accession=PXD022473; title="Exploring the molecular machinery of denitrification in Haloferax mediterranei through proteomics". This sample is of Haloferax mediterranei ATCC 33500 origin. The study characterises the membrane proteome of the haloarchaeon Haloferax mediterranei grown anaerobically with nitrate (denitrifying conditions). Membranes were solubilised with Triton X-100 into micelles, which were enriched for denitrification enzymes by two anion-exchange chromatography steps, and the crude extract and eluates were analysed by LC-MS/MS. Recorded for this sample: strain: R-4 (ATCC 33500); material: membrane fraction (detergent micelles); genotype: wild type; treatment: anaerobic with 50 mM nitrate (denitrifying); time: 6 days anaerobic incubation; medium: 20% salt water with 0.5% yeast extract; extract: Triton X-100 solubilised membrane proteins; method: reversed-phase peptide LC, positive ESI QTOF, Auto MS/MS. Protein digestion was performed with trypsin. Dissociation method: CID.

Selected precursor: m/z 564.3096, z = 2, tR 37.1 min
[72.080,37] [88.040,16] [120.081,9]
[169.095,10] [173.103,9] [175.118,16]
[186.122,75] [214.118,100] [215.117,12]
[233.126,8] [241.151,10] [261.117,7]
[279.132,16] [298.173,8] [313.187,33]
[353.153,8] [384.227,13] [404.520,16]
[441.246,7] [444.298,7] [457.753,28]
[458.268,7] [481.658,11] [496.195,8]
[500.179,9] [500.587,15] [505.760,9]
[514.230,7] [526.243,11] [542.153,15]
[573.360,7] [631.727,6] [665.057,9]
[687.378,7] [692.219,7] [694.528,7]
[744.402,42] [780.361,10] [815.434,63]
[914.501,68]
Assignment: NVVAGNEIGVR (99%)
PTMs: none
Calculated monoisotopic mass: 1126.6095 Da
Error: -4.3 ppm
Protein's organism: Haloferax mediterranei
Neutral mass: 1126.605 Da
Order not shown by the fragments: N1-V2, N6-E7, I8-V10
Assignments: 175.118 y1+ | 444.298 y4+ | 687.378 y6+ | 744.402 y7+ | 815.434 y8+ | 914.501 y9+ | 457.753 y9++ | 214.118 b2+ | 313.187 b3+ | 384.227 b4+ | 441.246 b5+ | 186.122 a2+ | 72.080 imm. V